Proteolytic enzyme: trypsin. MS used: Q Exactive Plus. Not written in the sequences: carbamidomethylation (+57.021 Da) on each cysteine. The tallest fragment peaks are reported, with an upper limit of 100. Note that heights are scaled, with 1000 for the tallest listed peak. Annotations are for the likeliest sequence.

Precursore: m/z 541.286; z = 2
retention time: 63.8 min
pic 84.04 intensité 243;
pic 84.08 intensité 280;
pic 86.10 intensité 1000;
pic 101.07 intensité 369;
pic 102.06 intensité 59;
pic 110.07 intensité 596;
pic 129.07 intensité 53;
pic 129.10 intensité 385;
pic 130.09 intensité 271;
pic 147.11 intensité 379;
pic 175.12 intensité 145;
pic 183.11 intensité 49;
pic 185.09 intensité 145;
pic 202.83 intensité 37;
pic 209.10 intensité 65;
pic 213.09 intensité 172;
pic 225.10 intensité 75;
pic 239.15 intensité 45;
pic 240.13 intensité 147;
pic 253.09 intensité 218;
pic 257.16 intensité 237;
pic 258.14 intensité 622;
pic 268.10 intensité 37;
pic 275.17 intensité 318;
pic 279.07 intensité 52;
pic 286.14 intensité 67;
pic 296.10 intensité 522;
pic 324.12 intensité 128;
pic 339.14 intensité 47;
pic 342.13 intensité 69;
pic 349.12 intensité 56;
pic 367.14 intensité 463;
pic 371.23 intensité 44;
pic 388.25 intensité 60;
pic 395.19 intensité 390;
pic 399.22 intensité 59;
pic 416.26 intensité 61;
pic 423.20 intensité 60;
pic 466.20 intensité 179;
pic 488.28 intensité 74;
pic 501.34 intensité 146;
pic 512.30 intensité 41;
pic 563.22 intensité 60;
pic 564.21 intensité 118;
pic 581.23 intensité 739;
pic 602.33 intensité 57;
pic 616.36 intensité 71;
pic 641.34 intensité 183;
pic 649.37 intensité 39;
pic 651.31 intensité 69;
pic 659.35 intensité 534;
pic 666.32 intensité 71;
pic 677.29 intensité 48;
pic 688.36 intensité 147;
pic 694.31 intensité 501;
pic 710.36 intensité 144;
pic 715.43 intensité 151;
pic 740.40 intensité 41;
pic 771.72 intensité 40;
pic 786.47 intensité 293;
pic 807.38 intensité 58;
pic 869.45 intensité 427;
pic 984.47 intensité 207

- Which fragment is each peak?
  y1 147.11; y2 275.17; y3 388.25; y4 501.34; b5 581.23; b6 694.31; y1-H2O 129.10; y1-NH3 130.09; y2-H2O 257.16; y2-NH3 258.14; b5-H2O 563.22; b5-NH3 564.21; b6-NH3 677.29; b7-H2O++ 395.19; a1 102.06; a6 666.32; int. DH-CO 225.10; int. DH 253.09; imm E-H2O 84.04; imm K-NH3 84.08; imm L/I 86.10; imm Q 101.07; imm H 110.07

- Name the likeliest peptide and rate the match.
  EQADHLLQK - 90%

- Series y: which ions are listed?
  y1, y2, y3 and y4.